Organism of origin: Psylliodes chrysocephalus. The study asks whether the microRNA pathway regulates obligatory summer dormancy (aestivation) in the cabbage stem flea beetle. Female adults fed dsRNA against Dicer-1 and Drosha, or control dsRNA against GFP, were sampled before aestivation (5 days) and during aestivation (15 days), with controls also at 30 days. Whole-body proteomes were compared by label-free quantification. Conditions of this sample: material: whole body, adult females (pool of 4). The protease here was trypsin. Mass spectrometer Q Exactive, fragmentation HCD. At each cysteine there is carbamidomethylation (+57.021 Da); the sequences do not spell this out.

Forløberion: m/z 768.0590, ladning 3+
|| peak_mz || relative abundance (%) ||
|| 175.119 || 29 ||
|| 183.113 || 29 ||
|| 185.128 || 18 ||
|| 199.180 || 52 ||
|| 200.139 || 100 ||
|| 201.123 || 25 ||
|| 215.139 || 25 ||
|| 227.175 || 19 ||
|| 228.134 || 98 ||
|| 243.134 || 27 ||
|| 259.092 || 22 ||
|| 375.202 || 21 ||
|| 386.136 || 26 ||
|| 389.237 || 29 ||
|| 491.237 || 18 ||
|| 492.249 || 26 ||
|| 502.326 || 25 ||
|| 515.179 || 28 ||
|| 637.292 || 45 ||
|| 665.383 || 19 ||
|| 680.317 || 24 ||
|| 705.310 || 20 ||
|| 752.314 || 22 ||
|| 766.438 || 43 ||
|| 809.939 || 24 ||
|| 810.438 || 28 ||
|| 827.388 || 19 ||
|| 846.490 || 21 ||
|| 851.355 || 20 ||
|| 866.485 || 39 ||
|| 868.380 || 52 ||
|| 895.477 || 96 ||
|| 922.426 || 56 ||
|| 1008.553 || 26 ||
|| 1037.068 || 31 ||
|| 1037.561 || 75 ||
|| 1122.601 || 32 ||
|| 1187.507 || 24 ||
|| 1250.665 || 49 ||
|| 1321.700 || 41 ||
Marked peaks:
m/z 389.237: y(3) +LEK
m/z 502.326: y(4) +L
m/z 665.383: y(5) +Y
m/z 766.438: y(6) +T
m/z 895.477: y(7) +E
m/z 1008.553: y(8) +I
m/z 1122.601: y(9) +N
m/z 1250.665: y(11) +GA
m/z 1321.700: y(12) +A
m/z 228.134: b(2) +IN
m/z 375.202: b(3) +F
m/z 705.310: b(7)
m/z 868.380: b(8) +Y
m/z 851.355: b(8)-NH3
m/z 200.139: a(2)
m/z 185.128: int IA
m/z 199.180: int LL-CO
m/z 215.139: int IE-CO
m/z 227.175: int LL
m/z 243.134: int IE
Match: INFDASGYIAGANIETYLLEK
P(correct): 99%
Molecular formula: C105H160N24O34
Share of listed intensity explained: 57%
Backbone bonds with an ion: 13 of 20
From protein: Myosin heavy chain, non-muscle (PSYICH_LOCUS2261, A0A9P0CKH4)
Observed mass: 2301.155 Da
Stretches of unproven order: I1-N2, D4-G7, G11-A12, L19-K21